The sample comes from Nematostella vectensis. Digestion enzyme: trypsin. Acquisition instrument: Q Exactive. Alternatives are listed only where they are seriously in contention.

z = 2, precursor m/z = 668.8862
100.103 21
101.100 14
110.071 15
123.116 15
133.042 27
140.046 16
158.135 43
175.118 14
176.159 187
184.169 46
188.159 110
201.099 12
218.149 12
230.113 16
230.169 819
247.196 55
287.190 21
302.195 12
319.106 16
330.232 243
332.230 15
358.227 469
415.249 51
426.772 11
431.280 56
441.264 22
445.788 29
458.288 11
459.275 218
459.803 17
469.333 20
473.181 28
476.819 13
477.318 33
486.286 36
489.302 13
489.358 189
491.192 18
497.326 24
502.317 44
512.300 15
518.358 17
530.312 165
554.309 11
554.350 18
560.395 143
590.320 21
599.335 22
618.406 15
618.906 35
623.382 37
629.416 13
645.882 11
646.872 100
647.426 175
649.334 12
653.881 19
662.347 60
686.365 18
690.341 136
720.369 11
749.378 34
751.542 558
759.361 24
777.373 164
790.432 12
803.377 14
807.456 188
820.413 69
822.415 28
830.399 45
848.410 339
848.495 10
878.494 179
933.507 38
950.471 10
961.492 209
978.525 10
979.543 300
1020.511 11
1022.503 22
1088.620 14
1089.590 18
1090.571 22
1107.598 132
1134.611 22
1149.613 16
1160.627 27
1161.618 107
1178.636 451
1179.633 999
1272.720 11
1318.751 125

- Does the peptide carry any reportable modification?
  Yes, record a TMT 6/10/11-plex tag on the N-terminus, carbamidomethylation on C4 and a TMT 6/10/11-plex tag on K8.

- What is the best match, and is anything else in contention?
  [TMT6plex]-QTAC[Carbamidomethyl]SAIK[TMT6plex], very strong

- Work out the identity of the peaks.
  230.169 is intact tag; 358.227 is b1; 848.410 is b6; 979.543 is y7; 330.232 is a1; 459.275 is b2; 961.492 is b7; 489.358 is y2; 807.456 is y5; 878.494 is y6; 647.426 is y4; 530.312 is b3; 777.373 is b5; 560.395 is y3; 690.341 is b4; 820.413 is a6; 662.347 is a4; 431.280 is a2; 830.399 is b6-H2O; 502.317 is a3; 749.378 is a5; 133.042 is imm(C(cam)); 759.361 is b5-H2O; 441.264 is b2-H2O; 319.106 is AC[Carbamidomethyl]S internal; 512.300 is b3-H2O; 629.416 is y4-H2O; 790.432 is y5-NH3